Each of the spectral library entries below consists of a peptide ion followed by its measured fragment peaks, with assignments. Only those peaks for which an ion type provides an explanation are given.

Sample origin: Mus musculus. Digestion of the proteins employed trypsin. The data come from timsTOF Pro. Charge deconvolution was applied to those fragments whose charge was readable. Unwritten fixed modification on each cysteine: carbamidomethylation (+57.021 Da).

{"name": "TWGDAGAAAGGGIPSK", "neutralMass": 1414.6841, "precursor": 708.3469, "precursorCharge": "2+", "mz_array": [260.135,331.195,460.177,615.352,686.384,712.308,757.424,828.458,885.480,956.521,1071.544,1128.570], "intensity_array": [395,194,177,227,904,213,199,476,446,747,519,999], "ann": ["a2+","y3+","b4+","y7+","y8+","b8-H2O+","y9+","y10+","y11+","y12+","y13+","y14+"]}
Conf.: almost certain, 99%

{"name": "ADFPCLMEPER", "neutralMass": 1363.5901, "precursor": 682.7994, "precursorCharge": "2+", "mz_array": [245.129,371.170,384.186,401.209,405.158,530.250,591.222,661.295,774.380,934.411,1031.458,1178.527,1293.541], "intensity_array": [18,55,24,145,27,129,24,231,321,402,999,177,56], "ann": ["int(FP)","int(PCL)","y3-NH3+","y3+","int(FPC)","y4+","b5+","y5+","y6+","y7+","y8+","y9+","y10+"]}
Conf.: almost certain, 99%